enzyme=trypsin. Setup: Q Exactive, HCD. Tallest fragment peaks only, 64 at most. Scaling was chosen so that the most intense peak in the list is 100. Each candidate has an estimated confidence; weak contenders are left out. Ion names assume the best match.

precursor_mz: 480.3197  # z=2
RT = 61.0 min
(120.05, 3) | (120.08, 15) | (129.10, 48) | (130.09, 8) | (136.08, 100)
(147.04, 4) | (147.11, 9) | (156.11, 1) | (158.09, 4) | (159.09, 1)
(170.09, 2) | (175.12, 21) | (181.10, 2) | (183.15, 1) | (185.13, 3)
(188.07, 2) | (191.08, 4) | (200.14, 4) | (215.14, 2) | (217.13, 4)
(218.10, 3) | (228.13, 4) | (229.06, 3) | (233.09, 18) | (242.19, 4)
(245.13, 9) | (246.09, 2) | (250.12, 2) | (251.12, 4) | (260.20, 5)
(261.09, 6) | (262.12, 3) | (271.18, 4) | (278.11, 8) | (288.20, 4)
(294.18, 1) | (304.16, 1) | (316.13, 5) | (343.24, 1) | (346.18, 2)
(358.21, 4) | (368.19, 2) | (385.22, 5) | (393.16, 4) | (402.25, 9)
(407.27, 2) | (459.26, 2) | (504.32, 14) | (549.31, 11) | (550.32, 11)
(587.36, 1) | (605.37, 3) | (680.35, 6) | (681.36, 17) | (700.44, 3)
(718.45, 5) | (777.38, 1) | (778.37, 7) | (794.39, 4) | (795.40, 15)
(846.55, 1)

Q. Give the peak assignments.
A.
147.11  y1 +K
260.20  y2 +L
407.27  y3 +F
504.32  y4 +P
605.37  y5 +T
718.45  y6 +L
846.55  y7 +K
242.19  b2 +IK
700.44  b6
129.10  y1-H2O
130.09  y1-NH3
587.36  y5-H2O
294.18  y5-H2O^2
120.08  immonium F

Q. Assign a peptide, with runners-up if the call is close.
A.
  IKLTPFLK [near certain]

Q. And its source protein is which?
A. Carboxylesterase, putative (TDE_0187, Q73RA4), residues 134 to 141.

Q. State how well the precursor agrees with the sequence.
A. Theoretical m/z = 480.3180, thus error = +3.4 ppm.

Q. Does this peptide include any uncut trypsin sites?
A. missed=1; after K2.

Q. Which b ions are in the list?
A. b2 and b6.